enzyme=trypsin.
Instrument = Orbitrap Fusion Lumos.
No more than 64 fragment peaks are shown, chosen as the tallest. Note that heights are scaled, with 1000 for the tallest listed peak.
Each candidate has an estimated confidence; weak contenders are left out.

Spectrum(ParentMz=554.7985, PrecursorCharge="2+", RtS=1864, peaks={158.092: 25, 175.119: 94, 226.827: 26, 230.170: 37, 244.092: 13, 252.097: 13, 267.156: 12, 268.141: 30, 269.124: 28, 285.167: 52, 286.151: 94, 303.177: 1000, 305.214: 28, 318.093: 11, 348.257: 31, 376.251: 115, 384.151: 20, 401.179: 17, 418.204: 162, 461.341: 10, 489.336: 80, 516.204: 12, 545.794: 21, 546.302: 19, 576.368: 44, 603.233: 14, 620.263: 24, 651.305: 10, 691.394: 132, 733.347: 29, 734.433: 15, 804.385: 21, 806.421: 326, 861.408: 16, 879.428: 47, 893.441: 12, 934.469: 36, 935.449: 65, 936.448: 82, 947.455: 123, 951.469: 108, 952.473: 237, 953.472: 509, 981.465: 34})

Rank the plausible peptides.
[TMTpro]-ALSDDQR (prob. 99%)

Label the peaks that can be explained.
y2 at 303.177 | b5 at 806.421 | y3 at 418.204 | b4 at 691.394 | b1 at 376.251 | y2-NH3 at 286.151 | y1 at 175.119 | b2 at 489.336 | y2-H2O at 285.167 | b3 at 576.368 | a1 at 348.257 | y6 at 733.347 | whole tag at 305.214 | y1-NH3 at 158.092 | y5 at 620.263 | precursor-H2O 2+ at 545.794 | y3-NH3 at 401.179 | y5-NH3 at 603.233 | int. DQ at 244.092 | y4-NH3 at 516.204 | int. SDD at 318.093 | a2 at 461.341

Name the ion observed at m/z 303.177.
m/z 303.177, ion y2, the last 2 residues (QR), charge 1+.

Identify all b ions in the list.
b1, b2, b3, b4 and b5.

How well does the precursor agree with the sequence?
The m/z calculates to 554.7995, so the error is -1.8 ppm.

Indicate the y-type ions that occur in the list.
y1, y2, y3, y5 and y6.